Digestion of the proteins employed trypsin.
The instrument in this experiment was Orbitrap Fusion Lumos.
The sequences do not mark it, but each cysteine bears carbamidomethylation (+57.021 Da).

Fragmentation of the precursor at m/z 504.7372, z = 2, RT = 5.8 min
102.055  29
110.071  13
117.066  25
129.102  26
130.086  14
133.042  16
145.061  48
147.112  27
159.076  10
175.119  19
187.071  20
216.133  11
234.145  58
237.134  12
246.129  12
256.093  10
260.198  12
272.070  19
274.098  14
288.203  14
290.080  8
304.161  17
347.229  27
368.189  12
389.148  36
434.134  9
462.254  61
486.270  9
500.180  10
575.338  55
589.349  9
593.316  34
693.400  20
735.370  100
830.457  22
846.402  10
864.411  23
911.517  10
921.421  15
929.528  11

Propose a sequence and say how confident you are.
SGECIDISK
Probability: 0.99

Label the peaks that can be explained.
y6+ = 735.370; y4+ = 462.254; y2+ = 234.145; y5+ = 575.338; b2+ = 145.061; int CID = 389.148; imm. E = 102.055; y3+ = 347.229; y1+ = 147.112; y1-H2O+ = 129.102; a2+ = 117.066; y7+ = 864.411; int GE = 187.071; int EC-H2O = 272.070; imm. C(cam) = 133.042; y1-NH3+ = 130.086; y6++ = 368.189; y2-H2O+ = 216.133; int GE-CO = 159.076; y7-H2O+ = 846.402; b3-H2O+ = 256.093; b4+ = 434.134; int EC = 290.080

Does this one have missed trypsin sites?
The peptide contains none.

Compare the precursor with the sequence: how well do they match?
The error is +0.5 ppm relative to the theoretical m/z of 504.7370.

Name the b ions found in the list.
b2 and b4.

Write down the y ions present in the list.
y1, y2, y3, y4, y5, y6 and y7.